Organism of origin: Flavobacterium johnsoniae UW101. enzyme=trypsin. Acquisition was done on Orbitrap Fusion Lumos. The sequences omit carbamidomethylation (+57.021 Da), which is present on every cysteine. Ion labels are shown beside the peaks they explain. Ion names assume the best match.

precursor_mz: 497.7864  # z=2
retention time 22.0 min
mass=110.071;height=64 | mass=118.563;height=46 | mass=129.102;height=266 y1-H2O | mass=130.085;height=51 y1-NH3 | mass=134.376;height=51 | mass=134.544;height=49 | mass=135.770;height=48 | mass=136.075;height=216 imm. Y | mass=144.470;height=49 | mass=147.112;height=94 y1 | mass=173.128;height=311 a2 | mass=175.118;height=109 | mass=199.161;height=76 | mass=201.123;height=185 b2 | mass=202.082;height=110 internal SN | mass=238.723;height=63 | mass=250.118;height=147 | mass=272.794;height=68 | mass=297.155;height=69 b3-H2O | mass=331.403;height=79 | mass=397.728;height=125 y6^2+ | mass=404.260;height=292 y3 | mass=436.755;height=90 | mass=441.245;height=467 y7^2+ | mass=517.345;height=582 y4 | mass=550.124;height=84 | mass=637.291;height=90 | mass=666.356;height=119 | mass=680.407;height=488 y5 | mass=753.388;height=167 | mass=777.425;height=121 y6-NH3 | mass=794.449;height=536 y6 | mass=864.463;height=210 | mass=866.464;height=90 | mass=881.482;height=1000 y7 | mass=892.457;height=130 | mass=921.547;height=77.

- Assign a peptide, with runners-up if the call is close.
  * ISNYITRK	very strong, 99%

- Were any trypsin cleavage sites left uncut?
  1; cleavage was missed after R7.

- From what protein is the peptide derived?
  Heat shock protein Hsp90 (Fjoh_0260, A5FND0), residues 350 to 357.

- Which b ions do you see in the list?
  b2.

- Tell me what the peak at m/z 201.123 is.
  The identity of the m/z 201.123 peak is b2: the first 2 residues (IS), charge 1+.